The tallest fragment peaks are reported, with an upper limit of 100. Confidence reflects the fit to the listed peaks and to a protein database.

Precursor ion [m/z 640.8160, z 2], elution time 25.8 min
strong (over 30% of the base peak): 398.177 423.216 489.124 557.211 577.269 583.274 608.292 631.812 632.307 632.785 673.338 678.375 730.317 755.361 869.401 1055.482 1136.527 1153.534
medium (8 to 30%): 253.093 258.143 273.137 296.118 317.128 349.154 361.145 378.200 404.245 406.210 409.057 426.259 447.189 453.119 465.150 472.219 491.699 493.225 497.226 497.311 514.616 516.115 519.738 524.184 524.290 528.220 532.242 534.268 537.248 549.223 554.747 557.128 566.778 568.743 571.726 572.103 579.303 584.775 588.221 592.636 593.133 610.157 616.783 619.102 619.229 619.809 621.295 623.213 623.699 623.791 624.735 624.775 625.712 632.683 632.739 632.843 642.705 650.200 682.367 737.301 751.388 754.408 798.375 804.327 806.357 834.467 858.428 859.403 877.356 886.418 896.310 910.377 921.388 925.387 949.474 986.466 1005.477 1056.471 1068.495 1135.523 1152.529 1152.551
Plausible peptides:
  KPWNFGQFEK (prob. 99%)
Modified residues: none
Calculated monoisotopic mass: 1279.6350 Da
Precursor mass error: -13.7 ppm
Intensity explained: 32%
Backbone bonds with an ion: 7 of 9
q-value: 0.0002
Termini: one end was not made by the enzyme
Stretches of unproven order: G6-Q7, E9-K10
Ions assigned: 258.143 -> y2-H2O; 398.177 -> int(PWN); 423.216 -> y3; 447.189 -> int(NFGQ); 519.738 -> y8-NH3 2+; 608.292 -> y5; 631.812 -> p-H2O 2+; 632.307 -> p-NH3 2+; 673.338 -> b5; 730.317 -> int(PWNFGQ); 755.361 -> y6; 858.428 -> b7; 869.401 -> y7; 1005.477 -> b8; 1055.482 -> y8; 1135.523 -> y9-NH3; 1152.551 -> y9

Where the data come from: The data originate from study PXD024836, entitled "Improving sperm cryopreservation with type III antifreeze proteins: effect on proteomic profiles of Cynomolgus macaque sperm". The sample: organism: Macaca fascicularis; material: sperm. Protein cleavage by trypsin. Instrument for these spectra: timsTOF Pro.